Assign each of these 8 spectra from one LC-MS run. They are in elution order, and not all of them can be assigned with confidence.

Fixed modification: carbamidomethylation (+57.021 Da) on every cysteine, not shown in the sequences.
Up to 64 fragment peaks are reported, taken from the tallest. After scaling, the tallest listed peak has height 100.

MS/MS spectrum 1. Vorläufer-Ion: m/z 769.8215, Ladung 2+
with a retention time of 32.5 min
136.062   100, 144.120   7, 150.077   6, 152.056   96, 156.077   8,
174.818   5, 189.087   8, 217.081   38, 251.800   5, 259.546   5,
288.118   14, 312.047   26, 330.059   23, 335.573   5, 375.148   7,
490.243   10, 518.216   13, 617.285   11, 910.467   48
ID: SEASSS[Phospho]PPVVTSSSH (95%)
Fragment assignments: [(910.467, "y9"), (217.081, "b2"), (288.118, "b3"), (518.216, "y5"), (617.285, "y6"), (490.243, "y10-H3PO4++"), (189.087, "a2"), (156.077, "y1"), (375.148, "b4")]

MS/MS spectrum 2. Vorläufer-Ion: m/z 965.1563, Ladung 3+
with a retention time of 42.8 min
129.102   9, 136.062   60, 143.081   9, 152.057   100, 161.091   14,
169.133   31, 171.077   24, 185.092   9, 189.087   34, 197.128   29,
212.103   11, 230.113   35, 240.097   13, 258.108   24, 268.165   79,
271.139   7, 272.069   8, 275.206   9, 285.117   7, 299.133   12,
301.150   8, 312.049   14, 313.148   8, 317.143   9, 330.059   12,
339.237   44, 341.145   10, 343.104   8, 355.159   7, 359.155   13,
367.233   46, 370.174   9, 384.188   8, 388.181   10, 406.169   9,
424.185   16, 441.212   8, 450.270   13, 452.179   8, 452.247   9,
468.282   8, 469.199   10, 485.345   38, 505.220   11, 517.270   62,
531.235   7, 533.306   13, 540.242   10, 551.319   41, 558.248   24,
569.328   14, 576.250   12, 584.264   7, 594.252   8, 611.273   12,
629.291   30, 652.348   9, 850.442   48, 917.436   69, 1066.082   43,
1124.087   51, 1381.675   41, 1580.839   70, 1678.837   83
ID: TSSTQAAPVAVTTPTVSSGQATPTS[Phospho]PIKK (85%)
Fragment assignments: [(1678.837, "y16"), (268.165, "int(APV)"), (1580.839, "y16-H3PO4"), (1124.087, "y22++"), (850.442, "y7"), (367.233, "int(PVAV)"), (339.237, "int(PIK)"), (1381.675, "y13"), (485.345, "y4"), (189.087, "b2"), (629.291, "b7-H2O"), (171.077, "b2-H2O"), (558.248, "b6-H2O"), (258.108, "b3-H2O"), (161.091, "a2"), (569.328, "int(PVAVTT)"), (359.155, "b4-H2O"), (299.133, "int(STQ-H2O)"), (505.220, "b5"), (388.181, "int(STQA)"), (275.206, "y2"), (129.102, "y1-H2O"), (317.143, "int(STQ)"), (652.348, "y5"), (301.150, "int(TQA)"), (468.282, "int(PVAVT)"), (271.139, "int(QAA)")]

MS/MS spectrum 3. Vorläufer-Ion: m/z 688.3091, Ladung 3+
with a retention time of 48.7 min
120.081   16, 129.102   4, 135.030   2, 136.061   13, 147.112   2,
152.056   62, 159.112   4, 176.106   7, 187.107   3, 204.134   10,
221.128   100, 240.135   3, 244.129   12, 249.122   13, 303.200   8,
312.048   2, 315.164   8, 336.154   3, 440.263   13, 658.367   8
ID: TFSGVASVESSS[Phospho]GEAFHVGK (25%) / TFSGVASVES[Phospho]SSGEAFHVGK (25%) / TFSGVASVESS[Phospho]SGEAFHVGK (20%) / TFSGVAS[Phospho]VESSSGEAFHVGK (20%)
The doubt is over which residue is modified.
Fragment assignments (first sequence): [(221.128, "a2"), (120.081, "F immonium"), (440.263, "y4"), (249.122, "b2"), (244.129, "int(SGV)"), (204.134, "y2"), (658.367, "y6"), (303.200, "y3"), (315.164, "int(SGVA)"), (129.102, "y1-H2O"), (187.107, "y2-NH3"), (336.154, "b3"), (147.112, "y1")]

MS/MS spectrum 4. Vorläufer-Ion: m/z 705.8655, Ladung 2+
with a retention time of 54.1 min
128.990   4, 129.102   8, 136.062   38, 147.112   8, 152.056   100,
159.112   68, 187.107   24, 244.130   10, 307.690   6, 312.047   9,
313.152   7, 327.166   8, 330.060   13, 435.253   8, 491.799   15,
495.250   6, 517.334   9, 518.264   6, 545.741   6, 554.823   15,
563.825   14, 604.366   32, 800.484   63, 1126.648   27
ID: SVGSLS[Phospho]PVSASVLK (95%)
Fragment assignments: [(159.112, "a2"), (800.484, "y8"), (604.366, "y6"), (1126.648, "y12-H3PO4"), (187.107, "b2"), (491.799, "y10-H3PO4++"), (563.825, "y12-H3PO4++"), (244.130, "b3"), (517.334, "y5"), (435.253, "y9-H3PO4++"), (147.112, "y1"), (129.102, "y1-H2O"), (313.152, "b4-H2O")]

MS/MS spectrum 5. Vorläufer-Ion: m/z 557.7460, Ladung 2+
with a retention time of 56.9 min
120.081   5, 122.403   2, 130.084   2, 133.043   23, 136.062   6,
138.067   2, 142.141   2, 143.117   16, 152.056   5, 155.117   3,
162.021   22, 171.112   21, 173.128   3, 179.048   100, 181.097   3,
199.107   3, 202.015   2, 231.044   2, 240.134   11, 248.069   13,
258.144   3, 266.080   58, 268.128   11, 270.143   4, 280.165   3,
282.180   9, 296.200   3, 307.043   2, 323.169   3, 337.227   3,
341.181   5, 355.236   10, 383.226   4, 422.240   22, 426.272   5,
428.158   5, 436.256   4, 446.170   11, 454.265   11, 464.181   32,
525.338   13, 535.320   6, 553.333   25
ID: VASIS[Phospho]LPTSC (95%) / VAS[Phospho]ISLPTSC (5%)
The doubt is over which residue is modified.
Fragment assignments (first sequence): [(179.048, "y1"), (266.080, "y2"), (464.181, "y4"), (553.333, "b6-H3PO4"), (133.043, "C(cam) immonium"), (171.112, "b2"), (143.117, "a2"), (248.069, "y2-H2O"), (240.134, "b3-H2O"), (446.170, "y4-H2O"), (199.107, "int(PT)"), (258.144, "b3"), (181.097, "int(PT-H2O)")]

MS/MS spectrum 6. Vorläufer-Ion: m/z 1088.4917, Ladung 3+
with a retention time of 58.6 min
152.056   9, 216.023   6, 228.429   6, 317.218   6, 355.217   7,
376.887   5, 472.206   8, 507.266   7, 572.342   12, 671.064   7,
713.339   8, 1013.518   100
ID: PSTGELQS[Phospho]LQMPESEGPSSLDPSQEGPTGLK (15%) / PSTGELQSLQMPESEGPSS[Phospho]LDPSQEGPTGLK (15%) / PSTGELQSLQMPES[Phospho]EGPSSLDPSQEGPTGLK (10%) / PSTGELQSLQMPESEGPS[Phospho]SLDPSQEGPTGLK (10%)
The doubt is over which residue is modified.
Fragment assignments (first sequence): [(1013.518, "y10"), (572.342, "y6"), (713.339, "b7"), (472.206, "b5"), (507.266, "y10++"), (317.218, "y3")]

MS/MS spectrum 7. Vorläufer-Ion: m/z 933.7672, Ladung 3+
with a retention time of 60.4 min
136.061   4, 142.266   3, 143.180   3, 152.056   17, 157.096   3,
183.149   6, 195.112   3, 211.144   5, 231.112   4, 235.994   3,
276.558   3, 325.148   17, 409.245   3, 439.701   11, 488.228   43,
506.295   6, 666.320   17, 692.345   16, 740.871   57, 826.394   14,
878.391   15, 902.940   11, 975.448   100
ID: GSNEDPILAPSGT[Phospho]PPPTIPPDETFGGR (50%) / GSNEDPILAPS[Phospho]GTPPPTIPPDETFGGR (40%)
The doubt is over which residue is modified.
Fragment assignments (first sequence): [(975.448, "y9"), (740.871, "y14++"), (488.228, "y9++"), (666.320, "y6"), (325.148, "y6-NH3++"), (692.345, "y13++"), (878.391, "y8"), (826.394, "b8"), (439.701, "y8++"), (902.940, "y18-H3PO4++"), (183.149, "int(PI-CO)"), (506.295, "int(PPPTI)"), (211.144, "int(PI)"), (409.245, "int(PPTI)"), (195.112, "int(PP)")]

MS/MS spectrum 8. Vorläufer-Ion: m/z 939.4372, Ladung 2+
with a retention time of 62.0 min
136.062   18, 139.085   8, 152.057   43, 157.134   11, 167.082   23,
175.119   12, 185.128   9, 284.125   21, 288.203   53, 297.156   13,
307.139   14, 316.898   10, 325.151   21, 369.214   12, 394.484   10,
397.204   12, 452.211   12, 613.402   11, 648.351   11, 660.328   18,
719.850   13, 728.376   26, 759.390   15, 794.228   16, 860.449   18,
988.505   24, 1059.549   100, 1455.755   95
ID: SS[Phospho]PAPADIAQTVQEDLR (80%) / S[Phospho]SPAPADIAQTVQEDLR (20%)
The doubt is over which residue is modified.
Fragment assignments (first sequence): [(1059.549, "y9"), (1455.755, "y13"), (288.203, "y2"), (728.376, "y13++"), (988.505, "y8"), (325.151, "b4-H3PO4"), (284.125, "int(PAD)"), (860.449, "y7"), (660.328, "y5"), (759.390, "y6"), (452.211, "int(PAPAD)"), (175.119, "y1"), (157.134, "int(IA-CO)"), (185.128, "int(IA)")]

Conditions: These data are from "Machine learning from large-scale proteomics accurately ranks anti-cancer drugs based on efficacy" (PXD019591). Sample organism: Homo sapiens. Sample details: material: cancer cell line. Proteins were subjected to digestion with trypsin. Measurements were performed with Q Exactive Plus as the instrument.